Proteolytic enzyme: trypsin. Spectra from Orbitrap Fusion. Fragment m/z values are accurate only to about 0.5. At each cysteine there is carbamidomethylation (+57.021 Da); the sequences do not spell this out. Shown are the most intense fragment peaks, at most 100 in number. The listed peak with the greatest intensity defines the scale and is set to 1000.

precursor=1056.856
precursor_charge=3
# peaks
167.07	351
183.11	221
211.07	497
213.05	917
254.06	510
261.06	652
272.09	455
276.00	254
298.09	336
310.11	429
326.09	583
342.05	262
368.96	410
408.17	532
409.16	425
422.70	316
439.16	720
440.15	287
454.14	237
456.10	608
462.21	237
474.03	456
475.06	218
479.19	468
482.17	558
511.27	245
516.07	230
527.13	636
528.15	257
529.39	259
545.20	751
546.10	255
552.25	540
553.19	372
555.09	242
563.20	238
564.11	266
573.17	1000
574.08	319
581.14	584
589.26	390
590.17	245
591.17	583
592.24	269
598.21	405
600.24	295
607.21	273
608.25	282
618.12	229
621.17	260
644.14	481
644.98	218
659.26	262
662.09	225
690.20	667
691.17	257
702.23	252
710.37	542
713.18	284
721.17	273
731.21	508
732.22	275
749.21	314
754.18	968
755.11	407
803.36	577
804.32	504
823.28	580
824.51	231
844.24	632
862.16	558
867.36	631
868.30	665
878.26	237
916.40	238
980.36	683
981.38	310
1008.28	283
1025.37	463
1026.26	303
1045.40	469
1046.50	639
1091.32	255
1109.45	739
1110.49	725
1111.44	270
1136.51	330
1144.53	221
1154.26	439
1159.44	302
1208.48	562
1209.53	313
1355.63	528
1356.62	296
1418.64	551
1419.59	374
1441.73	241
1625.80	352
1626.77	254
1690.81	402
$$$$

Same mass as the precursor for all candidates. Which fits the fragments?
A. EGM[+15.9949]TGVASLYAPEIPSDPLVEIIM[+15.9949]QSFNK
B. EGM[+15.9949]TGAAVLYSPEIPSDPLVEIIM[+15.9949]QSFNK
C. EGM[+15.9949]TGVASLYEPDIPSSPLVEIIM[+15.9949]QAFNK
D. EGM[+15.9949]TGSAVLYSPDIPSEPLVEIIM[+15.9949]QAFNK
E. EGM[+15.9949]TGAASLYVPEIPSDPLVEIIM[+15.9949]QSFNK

Pick C, EGM[+15.9949]TGVASLYEPDIPSSPLVEIIM[+15.9949]QAFNK. b and y ions that find a matching peak: 11 for A, 5 for B, 19 for C, 17 for D and 6 for E.

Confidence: 99%
Ion assignments:
y2	261.06
y3	408.17
y4-NH3	462.21
b5-H2O	474.03
y4	479.19
y9++	555.09
b6	591.17
b6 isotope	592.24
y5	607.21
b7-H2O	644.14
b7-H2O isotope	644.98
b7	662.09
a8	721.17
b8-H2O or b14-H2O++	731.21
b8	749.21
y6	754.18
y6 isotope	755.11
b16-H2O++	823.28
b9-H2O	844.24
y7	867.36
y8	980.36
y8 isotope	981.38
y18++ or b10-NH3	1008.28
b10	1025.37
b10 isotope	1026.26
y9	1109.45
y20++ or b11	1154.26
y10	1208.48
y10 isotope	1209.53
y12	1418.64
y12 isotope	1419.59